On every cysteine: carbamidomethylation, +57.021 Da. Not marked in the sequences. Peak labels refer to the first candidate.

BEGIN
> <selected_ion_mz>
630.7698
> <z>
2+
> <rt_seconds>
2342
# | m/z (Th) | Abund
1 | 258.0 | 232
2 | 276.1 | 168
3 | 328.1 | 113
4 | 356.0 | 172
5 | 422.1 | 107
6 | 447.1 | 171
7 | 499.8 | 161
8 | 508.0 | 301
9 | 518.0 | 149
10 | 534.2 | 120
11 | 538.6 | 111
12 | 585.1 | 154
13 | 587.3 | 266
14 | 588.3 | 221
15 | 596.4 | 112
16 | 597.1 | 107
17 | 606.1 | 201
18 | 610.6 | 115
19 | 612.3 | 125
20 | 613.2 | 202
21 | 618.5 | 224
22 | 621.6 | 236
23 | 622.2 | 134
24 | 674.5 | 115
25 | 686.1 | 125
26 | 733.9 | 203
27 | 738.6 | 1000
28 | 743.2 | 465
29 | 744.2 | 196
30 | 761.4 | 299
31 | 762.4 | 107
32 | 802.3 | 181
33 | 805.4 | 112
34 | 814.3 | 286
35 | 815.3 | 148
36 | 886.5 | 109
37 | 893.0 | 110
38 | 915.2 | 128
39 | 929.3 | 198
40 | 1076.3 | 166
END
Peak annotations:
- 422.1: y3
- 585.1: y4
- 686.1: y5
- 743.2: y6
- 814.3: y7
- 929.3: y8
- 1076.3: y9
- 538.6: y9++
- 587.3: y10++
- 447.1: b4
- 518.0: b5
- 621.6: prec-H2O++
- 744.2: y6 13C
- 815.3: y7 13C
First choice: SPFDAGTYSCR
Confidence: 0.99
Lower-ranked matches: -
Matched intensity: 35%; Bond coverage: 8 of 10; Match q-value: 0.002; Observed mass: 1259.525 Da

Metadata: Digest: trypsin. These are CID spectra. Fragments were measured at unit resolution, so match them within 0.5 m/z.